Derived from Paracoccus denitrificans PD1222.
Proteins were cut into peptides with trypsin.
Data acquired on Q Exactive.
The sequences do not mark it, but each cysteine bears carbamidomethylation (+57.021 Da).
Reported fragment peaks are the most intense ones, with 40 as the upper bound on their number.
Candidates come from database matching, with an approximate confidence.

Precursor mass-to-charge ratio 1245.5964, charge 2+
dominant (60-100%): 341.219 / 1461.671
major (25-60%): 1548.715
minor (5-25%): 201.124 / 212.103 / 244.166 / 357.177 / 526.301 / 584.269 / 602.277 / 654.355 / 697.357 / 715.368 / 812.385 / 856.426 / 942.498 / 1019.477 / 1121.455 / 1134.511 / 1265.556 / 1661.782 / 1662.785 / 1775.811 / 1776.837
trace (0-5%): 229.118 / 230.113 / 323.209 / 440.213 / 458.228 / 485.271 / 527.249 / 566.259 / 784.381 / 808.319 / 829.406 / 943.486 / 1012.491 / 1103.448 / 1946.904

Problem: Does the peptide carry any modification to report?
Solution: No.

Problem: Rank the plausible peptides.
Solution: DIQTSGLNLSPVMDYSDQGQPPK
Estimated probability: 0.99

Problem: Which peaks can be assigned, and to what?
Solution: a2 at 201.124; internal QT-H2O at 212.103; b2 at 229.118; internal QT at 230.113; y2 at 244.166; y3-H2O at 323.209; y3 at 341.219; b3 at 357.177; b4-H2O at 440.213; b4 at 458.228; y5 at 526.301; b5-H2O at 527.249; b6-H2O at 584.269; b6 at 602.277; y6 at 654.355; b7-H2O at 697.357; b7 at 715.368; b8-NH3 at 812.385; b8 at 829.406; y8 at 856.426; b9 at 942.498; b10-NH3 at 1012.491; y9 at 1019.477; y10 at 1134.511; y11 at 1265.556; y13 at 1461.671; y14 at 1548.715; y15 at 1661.782; y16 at 1775.811; b18-H2O at 1946.904

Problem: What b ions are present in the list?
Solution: b2, b3, b4, b6, b7, b8 and b9.

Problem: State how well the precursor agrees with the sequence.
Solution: From the calculated m/z, 1245.5945, an error of +1.5 ppm follows.

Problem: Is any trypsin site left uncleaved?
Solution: No.